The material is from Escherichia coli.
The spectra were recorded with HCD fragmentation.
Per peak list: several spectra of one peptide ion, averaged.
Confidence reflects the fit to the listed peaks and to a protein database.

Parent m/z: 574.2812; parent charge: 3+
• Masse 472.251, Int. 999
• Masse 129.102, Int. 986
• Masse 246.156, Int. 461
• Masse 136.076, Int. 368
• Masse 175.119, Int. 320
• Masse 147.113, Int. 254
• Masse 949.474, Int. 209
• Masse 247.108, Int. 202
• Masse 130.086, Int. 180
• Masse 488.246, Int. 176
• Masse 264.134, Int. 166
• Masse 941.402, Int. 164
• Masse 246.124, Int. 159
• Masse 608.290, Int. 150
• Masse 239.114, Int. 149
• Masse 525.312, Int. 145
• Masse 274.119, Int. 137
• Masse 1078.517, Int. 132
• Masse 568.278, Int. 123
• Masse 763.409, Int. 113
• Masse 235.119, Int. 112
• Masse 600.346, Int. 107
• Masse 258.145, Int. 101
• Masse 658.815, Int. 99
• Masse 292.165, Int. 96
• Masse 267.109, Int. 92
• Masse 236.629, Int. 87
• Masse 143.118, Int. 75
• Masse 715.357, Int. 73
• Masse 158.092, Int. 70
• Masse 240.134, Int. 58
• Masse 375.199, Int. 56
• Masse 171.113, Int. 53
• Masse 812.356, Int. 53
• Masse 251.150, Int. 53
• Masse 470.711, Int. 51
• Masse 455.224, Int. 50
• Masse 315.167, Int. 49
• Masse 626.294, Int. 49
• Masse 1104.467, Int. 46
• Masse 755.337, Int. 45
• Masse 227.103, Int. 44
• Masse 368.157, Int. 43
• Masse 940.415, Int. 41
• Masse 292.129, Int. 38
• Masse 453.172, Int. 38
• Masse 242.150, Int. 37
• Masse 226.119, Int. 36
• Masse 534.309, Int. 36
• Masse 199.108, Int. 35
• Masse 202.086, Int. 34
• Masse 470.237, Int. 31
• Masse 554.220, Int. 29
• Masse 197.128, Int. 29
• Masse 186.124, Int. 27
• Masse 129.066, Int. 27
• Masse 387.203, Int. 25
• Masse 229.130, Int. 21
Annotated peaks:
- 175.119: y1 +R
- 246.156: y2 +A
- 375.199: y3 +E
- 472.251: y4 +P
- 236.629: y4 2+
- 600.346: y5 +K
- 763.409: y6 +Y
- 949.474: y8 +GE
- 1078.517: y9 +E
- 608.290: y10 2+ +H
- 658.815: y11 2+ +T
- 715.357: y12 2+ +L
- 292.129: b2 +QY
- 158.092: y1-NH3
- 229.130: y2-NH3
- 455.224: y4-NH3
- 292.165: y5-NH3 2+
- 274.119: b2-H2O
- 387.203: b3-H2O
- 488.246: b4-H2O
- 626.294: b5-NH3
- 755.337: b6-NH3
- 812.356: b7-NH3
- 940.415: b8-H2O
- 941.402: b8-NH3
- 470.711: b8-H2O 2+
- 1104.467: b9-NH3
- 264.134: a2
- 568.278: precursor-H2O 3+
- 199.108: internal PE-CO
- 227.103: internal PE
- 239.114: internal TH
- 267.109: internal HE
- 368.157: internal THE
- 453.172: internal HEGE
- 136.076: imm. Y
Proposed sequence: QYLTHEGEYKPEAR - 0.99
Modified residues: none
Intensity explained: 64%
Bond coverage: 11 of 13
Protein's organism: Escherichia coli
Residues the ladder does not order: Q1-Y2, G7-E8